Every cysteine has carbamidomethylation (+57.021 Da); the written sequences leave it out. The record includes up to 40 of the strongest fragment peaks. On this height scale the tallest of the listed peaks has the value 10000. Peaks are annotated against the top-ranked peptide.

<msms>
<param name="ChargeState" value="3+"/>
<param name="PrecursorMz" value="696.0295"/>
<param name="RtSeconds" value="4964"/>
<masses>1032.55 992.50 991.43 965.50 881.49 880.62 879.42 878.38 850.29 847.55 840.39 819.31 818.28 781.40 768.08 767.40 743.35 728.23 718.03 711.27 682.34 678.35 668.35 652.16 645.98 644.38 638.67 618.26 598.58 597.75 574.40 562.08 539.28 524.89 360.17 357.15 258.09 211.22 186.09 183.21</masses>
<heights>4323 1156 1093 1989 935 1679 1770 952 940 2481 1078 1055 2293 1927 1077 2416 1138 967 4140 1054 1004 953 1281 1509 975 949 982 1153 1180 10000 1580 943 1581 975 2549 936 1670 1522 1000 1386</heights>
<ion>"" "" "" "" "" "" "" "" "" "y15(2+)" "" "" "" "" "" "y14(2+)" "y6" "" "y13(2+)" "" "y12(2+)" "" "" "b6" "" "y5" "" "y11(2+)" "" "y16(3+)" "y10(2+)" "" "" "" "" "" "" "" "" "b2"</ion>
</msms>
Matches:
  (-17.03)-QALPCVAESPAVHVEVLQR (99%)
Modified residues: cyclisation to pyroglutamate on the N-terminus
Elemental formula: C91H148N26O28S
Theoretical neutral mass: 2085.0677 Da
Precursor mass error: -0.5 ppm
Explained intensity: 40%
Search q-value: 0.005
Measured neutral mass: 2085.067 Da

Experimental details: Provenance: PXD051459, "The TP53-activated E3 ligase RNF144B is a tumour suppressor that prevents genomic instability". Organism: Mus musculus. Recorded for this sample: material: oncogene-expressing (E1A, HRas G12V) mouse embryonic fibroblasts; genotype: Rnf144b knockdown (shRNA); medium: DMEM with 10% FBS. Digestion was done with trypsin. The measurements used Orbitrap Eclipse as the mass spectrometer and HCD for fragmentation. Fragment tolerance: 0.5 m/z.